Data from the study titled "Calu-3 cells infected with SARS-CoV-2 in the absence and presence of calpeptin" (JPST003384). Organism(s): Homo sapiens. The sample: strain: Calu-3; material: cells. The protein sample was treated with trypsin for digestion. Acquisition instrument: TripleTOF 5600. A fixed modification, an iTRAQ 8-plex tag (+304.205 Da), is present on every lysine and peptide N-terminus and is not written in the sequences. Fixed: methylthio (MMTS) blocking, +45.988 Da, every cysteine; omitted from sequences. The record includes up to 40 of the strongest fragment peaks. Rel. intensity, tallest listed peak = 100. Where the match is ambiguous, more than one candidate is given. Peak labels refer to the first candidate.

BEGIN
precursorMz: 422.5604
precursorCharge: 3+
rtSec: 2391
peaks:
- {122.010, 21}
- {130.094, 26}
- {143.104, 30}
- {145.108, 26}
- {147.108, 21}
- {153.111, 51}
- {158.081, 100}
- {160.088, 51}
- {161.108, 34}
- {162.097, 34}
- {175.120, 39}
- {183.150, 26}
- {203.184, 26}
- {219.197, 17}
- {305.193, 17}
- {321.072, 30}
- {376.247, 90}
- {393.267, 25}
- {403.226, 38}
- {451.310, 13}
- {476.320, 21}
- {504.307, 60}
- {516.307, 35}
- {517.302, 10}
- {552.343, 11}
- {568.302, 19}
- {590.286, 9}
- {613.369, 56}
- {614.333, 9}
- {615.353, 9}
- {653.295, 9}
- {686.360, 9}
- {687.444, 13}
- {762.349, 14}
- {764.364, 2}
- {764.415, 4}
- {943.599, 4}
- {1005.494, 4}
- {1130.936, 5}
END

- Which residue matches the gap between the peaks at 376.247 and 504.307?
  The separation is 128.060, consistent with glutamine (Q) at residue mass 128.059.

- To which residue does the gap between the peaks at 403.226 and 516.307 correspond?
  The two peaks differ by 113.081; this matches leucine or isoleucine (L/I), residue mass 113.084.

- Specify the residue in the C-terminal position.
  R, arginine.

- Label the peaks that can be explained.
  [(175.120, "y(1)"), (376.247, "b(1)"), (403.226, "y(3)"), (476.320, "a(2)"), (504.307, "b(2)"), (516.307, "y(4)"), (613.369, "y(5)"), (653.295, "b(3)"), (762.349, "y(6)")]

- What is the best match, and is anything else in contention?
  * AQCPIVER (almost certain, 99%)

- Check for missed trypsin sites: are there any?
  None present.

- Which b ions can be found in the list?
  b1, b2 and b3.

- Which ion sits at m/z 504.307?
  Peak m/z 504.307 -> b(2): the first 2 residues (AQ), charge 1+.

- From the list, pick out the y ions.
  y1, y3, y4, y5 and y6.